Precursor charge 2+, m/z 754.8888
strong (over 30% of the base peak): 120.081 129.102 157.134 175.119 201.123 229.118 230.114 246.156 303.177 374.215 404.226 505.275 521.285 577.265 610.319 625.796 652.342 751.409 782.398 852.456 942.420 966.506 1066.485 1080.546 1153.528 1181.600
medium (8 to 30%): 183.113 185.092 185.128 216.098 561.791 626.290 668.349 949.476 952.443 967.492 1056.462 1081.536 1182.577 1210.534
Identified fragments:
175.119: y1 +R
404.226: y4 +GAT
505.275: y5 +T
652.342: y6 +F
751.409: y7 +V
852.456: y8 +T
966.506: y9 +N
1080.546: y10 +N
1181.600: y11 +T
229.118: b2 +LD
949.476: y9-17
201.123: a2
216.098: internal-TN
230.114: internal-TGA
120.081: immonium F
Proposed peptides:
- LDVTNNTVFTGATR | 99%
Mods: none
Molecular formula: C64H105N19O23
Precursor mass error: -0.0 ppm
Matched intensity: 49%
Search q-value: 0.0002
Protein match: Outer membrane beta-barrel domain-containing protein (MXAN_1329, Q1DCN7)
Position in protein: 214-227
Taxon: Myxococcus xanthus

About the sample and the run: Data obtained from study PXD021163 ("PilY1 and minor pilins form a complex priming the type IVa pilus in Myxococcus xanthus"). The sample is from Myxococcus xanthus DK 1622. Recorded for this sample: strain: DK1622 derivative. The digest was prepared with trypsin. Acquired on Q Exactive.